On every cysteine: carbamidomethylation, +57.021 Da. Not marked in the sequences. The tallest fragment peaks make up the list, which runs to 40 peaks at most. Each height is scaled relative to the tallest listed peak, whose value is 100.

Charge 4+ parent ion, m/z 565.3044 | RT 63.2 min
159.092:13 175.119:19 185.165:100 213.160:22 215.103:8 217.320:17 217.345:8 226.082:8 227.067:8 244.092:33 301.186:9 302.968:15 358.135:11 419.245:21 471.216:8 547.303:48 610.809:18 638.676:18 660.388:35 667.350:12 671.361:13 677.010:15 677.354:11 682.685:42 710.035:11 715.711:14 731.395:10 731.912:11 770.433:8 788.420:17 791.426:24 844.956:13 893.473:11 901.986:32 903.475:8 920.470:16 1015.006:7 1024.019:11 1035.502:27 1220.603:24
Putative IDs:
* LVDQNLNKIGKDEMLQMIR (high)
PTMs: none; Molecular formula: C96H168N28O30S2; Theoretical neutral mass: 2257.1923 Da; Mass error: -1.7 ppm; Explained intensity: 76%; Bond coverage: 15 of 18; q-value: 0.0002; From protein: SWI/SNF-related matrix-associated actin-dependent regulator of chromatin subfamily A member 5 (SMARCA5, O60264); Protein positions: 637-655; Species: Homo sapiens; Precursor neutral mass: 2257.188 Da
Assigned peaks: y1 = 175.119 | a2 = 185.165 | b2 = 213.160 | int(VD) = 215.103 | int(DQ) = 244.092 | int(DQN) = 358.135 | y3 = 419.245 | int(DQNL) = 471.216 | y4 = 547.303 | y10++ = 610.809 | y5 = 660.388 | y11++ = 667.350 | y17+++ = 682.685 | y18+++ = 715.711 | y12++ = 731.395 | y13++ = 788.420 | y6 = 791.426 | y14++ = 844.956 | y15-NH3++ = 893.473 | y15++ = 901.986 | y7 = 920.470 | y17-NH3++ = 1015.006 | y8 = 1035.502 | y10 = 1220.603

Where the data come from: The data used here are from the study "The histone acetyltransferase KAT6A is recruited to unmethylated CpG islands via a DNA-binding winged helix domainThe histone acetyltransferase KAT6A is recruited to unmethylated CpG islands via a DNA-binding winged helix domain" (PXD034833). Organism(s): Homo sapiens. Conditions of this sample: strain: HEK293; material: cells; extract: FLAG immunoprecipitation. Digestion: trypsin. The fragmentation method was HCD, and the measurements were made on Q Exactive HF.